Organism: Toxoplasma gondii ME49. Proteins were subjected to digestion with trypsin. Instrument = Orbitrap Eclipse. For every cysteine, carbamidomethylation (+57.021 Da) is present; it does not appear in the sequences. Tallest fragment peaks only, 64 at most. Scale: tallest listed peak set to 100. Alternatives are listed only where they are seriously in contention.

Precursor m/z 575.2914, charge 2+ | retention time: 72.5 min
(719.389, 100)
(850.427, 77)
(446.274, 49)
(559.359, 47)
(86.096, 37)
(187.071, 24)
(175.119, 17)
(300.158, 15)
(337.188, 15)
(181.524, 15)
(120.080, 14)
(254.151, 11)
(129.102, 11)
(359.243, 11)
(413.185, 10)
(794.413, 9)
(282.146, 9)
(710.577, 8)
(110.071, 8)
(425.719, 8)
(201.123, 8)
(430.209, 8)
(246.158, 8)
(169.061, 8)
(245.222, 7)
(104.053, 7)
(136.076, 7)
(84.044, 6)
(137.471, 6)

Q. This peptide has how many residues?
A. Its length is 10 residues.

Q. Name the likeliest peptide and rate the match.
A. EGLMCLSLAR
Reliability: 99%

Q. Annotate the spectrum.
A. imm E-H2O (84.044); imm L/I (86.096); imm M (104.053); b2-H2O (169.061); y1 (175.119); b2 (187.071); int. LS (201.123); y2 (246.158); b3-H2O (282.146); b3 (300.158); y3 (359.243); b4-H2O (413.185); y7^2 (425.719); y4 (446.274); y5 (559.359); y6 (719.389); y7 (850.427)

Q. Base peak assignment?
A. The ion at m/z 719.389 is y6, corresponding to the last 6 residues (CLSLAR), charge 1+.

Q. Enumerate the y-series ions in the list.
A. y1, y2, y3, y4, y5, y6 and y7.

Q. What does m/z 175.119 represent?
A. Identity of m/z 175.119: y1 - the last residue (R), charge 1+.

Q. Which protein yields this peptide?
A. Transcription elongation factor SPT6 (SPT6, S8ESH5), residues 2326 to 2335.